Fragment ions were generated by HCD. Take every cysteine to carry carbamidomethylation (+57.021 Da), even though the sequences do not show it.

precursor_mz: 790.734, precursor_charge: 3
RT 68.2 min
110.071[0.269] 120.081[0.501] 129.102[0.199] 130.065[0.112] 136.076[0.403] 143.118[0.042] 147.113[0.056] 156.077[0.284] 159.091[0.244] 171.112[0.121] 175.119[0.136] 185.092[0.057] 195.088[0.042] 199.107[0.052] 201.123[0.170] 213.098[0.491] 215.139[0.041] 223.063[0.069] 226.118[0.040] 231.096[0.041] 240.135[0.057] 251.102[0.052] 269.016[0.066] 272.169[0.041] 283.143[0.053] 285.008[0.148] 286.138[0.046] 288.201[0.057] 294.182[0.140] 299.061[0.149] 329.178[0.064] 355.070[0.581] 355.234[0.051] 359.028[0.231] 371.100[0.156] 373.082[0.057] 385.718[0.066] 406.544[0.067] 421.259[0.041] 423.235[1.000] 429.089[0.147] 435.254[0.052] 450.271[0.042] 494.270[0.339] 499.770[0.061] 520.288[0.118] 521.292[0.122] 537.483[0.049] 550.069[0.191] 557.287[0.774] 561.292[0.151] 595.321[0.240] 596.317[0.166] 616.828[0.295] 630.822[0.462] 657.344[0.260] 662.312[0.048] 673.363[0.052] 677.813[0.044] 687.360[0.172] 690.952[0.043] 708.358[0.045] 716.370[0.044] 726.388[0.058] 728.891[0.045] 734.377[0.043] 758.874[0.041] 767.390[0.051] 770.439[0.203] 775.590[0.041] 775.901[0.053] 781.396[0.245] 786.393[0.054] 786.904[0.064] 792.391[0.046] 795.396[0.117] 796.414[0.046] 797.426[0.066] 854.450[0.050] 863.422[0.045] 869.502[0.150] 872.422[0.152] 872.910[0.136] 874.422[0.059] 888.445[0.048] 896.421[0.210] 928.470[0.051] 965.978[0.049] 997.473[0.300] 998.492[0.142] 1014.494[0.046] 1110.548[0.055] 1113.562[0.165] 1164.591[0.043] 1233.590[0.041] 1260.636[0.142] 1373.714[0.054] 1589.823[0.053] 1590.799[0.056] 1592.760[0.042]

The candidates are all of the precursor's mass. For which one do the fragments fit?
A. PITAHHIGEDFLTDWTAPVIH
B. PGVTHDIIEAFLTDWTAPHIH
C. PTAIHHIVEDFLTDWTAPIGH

Option: C; peptide: PTAIHHIVEDFLTDWTAPIGH. Match counts for b and y ions: 6 for A, 1 for B and 27 for C.

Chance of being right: 0.99
What each peak is:
imm(H): 110.071
imm(F): 120.081
y1+: 156.077
imm(W): 159.091
a2+: 171.112
y2-H2O+: 195.088
b2+: 199.107
y2+: 213.098
int(LT): 215.139
b6++: 329.178
b7++: 385.718
y4+: 423.235
b8++: 435.254
y5+: 494.270
b9++: 499.770
b5+: 520.288
b10++: 557.287
y6+: 595.321
b11++: 630.822
b6+: 657.344
y12-H2O++: 677.813
b12++: 687.360
b13-H2O++: 728.891
b7+: 770.439
y7+: 781.396
b14-H2O++: 786.393
b14++: 795.396
b8+: 869.502
b15++: 888.445
y8+: 896.421
y9+: 997.473
y10+: 1110.548
b10+: 1113.562
b11+: 1260.636
b12+: 1373.714
b14+: 1589.823